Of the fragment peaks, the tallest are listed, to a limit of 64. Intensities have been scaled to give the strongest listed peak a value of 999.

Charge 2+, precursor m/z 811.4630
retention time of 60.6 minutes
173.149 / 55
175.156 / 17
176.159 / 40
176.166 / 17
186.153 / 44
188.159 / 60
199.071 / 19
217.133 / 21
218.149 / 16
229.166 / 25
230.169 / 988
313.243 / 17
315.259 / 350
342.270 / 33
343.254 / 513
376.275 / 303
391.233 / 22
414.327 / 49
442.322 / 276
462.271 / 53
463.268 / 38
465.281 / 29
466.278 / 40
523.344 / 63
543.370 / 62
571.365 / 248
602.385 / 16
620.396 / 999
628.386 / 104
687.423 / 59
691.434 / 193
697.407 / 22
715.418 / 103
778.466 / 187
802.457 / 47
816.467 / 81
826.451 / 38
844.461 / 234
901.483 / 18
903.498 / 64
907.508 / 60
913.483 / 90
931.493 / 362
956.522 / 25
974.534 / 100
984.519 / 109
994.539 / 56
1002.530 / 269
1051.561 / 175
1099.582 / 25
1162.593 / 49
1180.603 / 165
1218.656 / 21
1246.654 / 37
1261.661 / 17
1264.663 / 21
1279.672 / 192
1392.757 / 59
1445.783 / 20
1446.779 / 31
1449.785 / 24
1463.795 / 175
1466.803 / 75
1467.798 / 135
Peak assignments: 376.28 = y(1) +K(tmt), 523.34 = y(2) +F, 620.40 = y(3) +P, 691.43 = y(4) +A, 778.47 = y(5) +S, 907.51 = y(6) +E, 994.54 = y(7) +S, 1051.56 = y(8) +G, 1180.60 = y(9) +E, 1279.67 = y(10) +V, 343.25 = b(1) +(tmt)-I, 442.32 = b(2) +V, 571.37 = b(3) +E, 628.39 = b(4) +G, 715.42 = b(5) +S, 844.46 = b(6) +E, 931.49 = b(7) +S, 1002.53 = b(8) +A, 1099.58 = b(9) +P, 1246.65 = b(10) +F, 602.39 = y(3)-H2O, 1162.59 = y(9)-H2O, 1261.66 = y(10)-H2O, 697.41 = b(5)-H2O, 826.45 = b(6)-H2O, 913.48 = b(7)-H2O, 984.52 = b(8)-H2O, 315.26 = a(1), 414.33 = a(2), 543.37 = a(3), 687.42 = a(5), 816.47 = a(6), 903.50 = a(7), 974.53 = a(8), 1218.66 = a(10), 802.46 = precursor-H2O++, 230.17 = intact tag
Leading candidate: (tmt)-IVEGSESAPFK(tmt)
Conf.: high
Could also be: none found
Elemental formula: C68[13C]8H122N14[15N]2O22
Precursor error: -0.9 ppm
Matched intensity: 86%
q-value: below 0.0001
Protein: Gelsolin (Gel, Q07171)
Organism: Drosophila melanogaster
Stretches of unproven order: none

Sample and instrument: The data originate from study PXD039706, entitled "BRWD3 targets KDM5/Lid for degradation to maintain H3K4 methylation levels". organism=Drosophila melanogaster. The sample: material: embryos; time: 18-24 h after egg laying; extract: anti-HA immunoprecipitation; mixed conditions: BRWD3-HA IP and Oregon-R control IP, 3 replicates each. Digestion of the proteins employed trypsin. Data were collected with HCD fragmentation on Orbitrap Fusion.